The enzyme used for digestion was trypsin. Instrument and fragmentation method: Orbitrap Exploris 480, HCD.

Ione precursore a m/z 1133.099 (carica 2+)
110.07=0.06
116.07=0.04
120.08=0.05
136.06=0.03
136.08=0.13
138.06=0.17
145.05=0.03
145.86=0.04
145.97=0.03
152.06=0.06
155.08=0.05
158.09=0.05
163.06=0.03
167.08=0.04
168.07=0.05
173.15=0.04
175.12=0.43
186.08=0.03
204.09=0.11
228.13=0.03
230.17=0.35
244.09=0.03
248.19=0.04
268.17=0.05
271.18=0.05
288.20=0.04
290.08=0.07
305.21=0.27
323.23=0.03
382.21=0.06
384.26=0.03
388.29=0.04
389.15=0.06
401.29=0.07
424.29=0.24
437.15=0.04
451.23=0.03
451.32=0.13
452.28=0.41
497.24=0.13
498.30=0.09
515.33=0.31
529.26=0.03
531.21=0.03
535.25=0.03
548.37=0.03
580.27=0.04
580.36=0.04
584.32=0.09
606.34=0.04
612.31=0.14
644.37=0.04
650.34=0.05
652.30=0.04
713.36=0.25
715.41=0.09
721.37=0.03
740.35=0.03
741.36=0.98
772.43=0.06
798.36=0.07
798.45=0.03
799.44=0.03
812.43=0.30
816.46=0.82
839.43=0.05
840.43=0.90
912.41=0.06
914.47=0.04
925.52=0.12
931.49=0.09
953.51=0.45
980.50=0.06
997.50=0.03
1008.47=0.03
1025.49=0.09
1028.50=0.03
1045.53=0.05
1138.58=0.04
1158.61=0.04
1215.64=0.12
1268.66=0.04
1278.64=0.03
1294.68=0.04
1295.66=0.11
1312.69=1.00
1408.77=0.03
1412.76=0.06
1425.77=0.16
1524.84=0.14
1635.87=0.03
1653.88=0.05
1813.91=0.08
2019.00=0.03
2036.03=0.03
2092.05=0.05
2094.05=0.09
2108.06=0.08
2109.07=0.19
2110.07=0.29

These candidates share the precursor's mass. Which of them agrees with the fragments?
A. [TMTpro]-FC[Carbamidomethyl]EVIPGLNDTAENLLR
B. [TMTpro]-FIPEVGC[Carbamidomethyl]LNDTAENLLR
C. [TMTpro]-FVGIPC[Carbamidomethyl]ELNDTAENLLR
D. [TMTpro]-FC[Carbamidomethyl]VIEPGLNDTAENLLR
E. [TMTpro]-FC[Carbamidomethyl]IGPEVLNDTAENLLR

A = [TMTpro]-FC[Carbamidomethyl]EVIPGLNDTAENLLR.

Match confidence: high, 99%
Marked peaks: 120.08: immonium F, 155.08: internal PG, 158.09: y_1-NH3, 175.12: y_1, 228.13: internal LN, 244.09: internal EN, 268.17: internal IPG, 271.18: y_2-NH3, 288.20: y_2, 290.08: internal C[Carbamidomethyl]E, 305.21: tag ion, 382.21: internal PGLN, 384.26: y_3-NH3, 389.15: internal C[Carbamidomethyl]EV, 401.29: y_3, 424.29: a_1, 452.28: b_1, 497.24: internal PGLND, 498.30: y_4-NH3, 515.33: y_4, 584.32: a_2, 612.31: b_2, 644.37: y_5, 713.36: a_3, 715.41: y_6, 741.36: b_3, 798.45: y_7-H2O, 799.44: y_7-NH3, 812.43: a_4, 816.46: y_7, 840.43: b_4, 914.47: y_8-NH3, 925.52: a_5, 931.49: y_8, 953.51: b_5, 1028.50: y_9-NH3, 1045.53: y_9, 1158.61: y_10, 1215.64: y_11, 1294.68: y_12-H2O, 1295.66: y_12-NH3, 1312.69: y_12, 1425.77: y_13, 1524.84: y_14, 1635.87: y_15-H2O, 1653.88: y_15, 1813.91: y_16